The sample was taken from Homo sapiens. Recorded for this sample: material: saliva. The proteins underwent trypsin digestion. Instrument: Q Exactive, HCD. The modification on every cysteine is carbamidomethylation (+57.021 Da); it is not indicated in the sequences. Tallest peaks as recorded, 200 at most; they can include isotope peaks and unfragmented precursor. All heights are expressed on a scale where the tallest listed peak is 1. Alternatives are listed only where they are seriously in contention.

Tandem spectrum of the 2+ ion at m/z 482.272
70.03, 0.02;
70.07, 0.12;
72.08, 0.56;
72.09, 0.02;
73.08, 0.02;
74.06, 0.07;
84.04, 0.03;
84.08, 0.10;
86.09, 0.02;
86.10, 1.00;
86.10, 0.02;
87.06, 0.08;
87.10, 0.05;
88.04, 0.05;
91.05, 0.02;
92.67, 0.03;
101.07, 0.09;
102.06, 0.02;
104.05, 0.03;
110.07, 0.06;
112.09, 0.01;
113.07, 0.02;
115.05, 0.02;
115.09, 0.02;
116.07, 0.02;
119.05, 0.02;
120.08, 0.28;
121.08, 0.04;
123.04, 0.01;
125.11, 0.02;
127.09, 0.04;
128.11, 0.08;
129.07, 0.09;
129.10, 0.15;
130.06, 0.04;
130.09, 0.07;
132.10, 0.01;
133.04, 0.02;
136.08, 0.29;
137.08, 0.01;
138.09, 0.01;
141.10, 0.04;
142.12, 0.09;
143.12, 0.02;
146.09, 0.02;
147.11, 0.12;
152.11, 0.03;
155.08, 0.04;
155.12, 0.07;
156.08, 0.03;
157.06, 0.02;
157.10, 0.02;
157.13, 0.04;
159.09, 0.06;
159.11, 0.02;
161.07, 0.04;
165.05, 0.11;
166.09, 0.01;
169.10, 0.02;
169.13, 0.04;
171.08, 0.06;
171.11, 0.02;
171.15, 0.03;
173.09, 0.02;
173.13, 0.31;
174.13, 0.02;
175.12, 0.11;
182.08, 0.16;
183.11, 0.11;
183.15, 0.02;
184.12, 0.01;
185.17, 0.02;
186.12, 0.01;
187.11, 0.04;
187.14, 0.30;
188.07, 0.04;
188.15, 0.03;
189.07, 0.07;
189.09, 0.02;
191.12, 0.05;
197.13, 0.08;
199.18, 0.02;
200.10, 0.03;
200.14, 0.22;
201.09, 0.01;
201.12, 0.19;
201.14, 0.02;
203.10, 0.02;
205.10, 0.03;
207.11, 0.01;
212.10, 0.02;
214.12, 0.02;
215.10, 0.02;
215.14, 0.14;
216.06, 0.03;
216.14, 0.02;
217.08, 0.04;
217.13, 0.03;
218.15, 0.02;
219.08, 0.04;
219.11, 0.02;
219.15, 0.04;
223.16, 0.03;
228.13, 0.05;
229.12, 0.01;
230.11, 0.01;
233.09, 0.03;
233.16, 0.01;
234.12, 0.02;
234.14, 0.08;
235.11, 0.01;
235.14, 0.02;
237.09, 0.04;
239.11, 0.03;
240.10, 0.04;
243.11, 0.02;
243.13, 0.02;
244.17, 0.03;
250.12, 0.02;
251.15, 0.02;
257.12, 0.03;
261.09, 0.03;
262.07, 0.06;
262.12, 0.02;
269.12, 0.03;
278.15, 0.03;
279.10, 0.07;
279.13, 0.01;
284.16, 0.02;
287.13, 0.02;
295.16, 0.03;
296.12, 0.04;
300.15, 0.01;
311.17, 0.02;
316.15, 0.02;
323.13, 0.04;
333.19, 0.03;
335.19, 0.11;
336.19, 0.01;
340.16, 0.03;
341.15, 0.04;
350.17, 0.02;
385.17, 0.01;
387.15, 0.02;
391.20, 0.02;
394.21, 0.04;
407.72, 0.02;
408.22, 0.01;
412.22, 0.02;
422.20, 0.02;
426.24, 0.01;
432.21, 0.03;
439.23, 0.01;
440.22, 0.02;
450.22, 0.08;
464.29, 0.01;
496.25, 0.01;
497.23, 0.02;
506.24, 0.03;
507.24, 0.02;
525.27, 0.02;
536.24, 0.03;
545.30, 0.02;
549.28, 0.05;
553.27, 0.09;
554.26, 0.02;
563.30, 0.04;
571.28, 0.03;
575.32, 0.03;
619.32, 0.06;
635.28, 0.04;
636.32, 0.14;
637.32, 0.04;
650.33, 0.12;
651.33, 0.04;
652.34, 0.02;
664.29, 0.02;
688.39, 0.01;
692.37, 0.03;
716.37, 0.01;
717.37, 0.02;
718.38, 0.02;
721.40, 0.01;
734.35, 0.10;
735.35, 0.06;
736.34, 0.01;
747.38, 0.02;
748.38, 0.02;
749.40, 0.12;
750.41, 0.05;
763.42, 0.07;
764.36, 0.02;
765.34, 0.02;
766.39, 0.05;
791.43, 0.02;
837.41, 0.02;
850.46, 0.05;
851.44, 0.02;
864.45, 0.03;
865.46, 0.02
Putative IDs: {"LSLSLESSK": 0.98}
Backbone bonds with an ion: 7 of 8; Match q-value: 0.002; Protein: Homeobox protein cut-like 2 (CUX2, O14529); Protein positions: 1002-1010; Taxon: Homo sapiens; Measured neutral mass: 962.529 Da; Termini: one end was not made by the enzyme; Residues whose order the peaks leave open: E6-S7
Labelled peaks: 84.04 -> imm(E-H2O); 84.08 -> imm(K-NH3); 86.10 -> imm(L/I); 87.10 -> imm(L/I) 13C; 102.06 -> imm(E); 129.10 -> y_1-H2O; 130.09 -> y_1-NH3; 147.11 -> y_1; 173.13 -> a_2; 174.13 -> a_2 13C; 183.11 -> b_2-H2O; 184.12 -> b_2-H2O 13C; 201.12 -> b_2; 216.14 -> y_2-H2O; 234.14 -> y_2; 432.21 -> y_4-H2O; 450.22 -> y_4; 563.30 -> y_5; 650.33 -> y_6; 651.33 -> y_6 13C; 652.34 -> y_6 13C2; 763.42 -> y_7; 850.46 -> y_8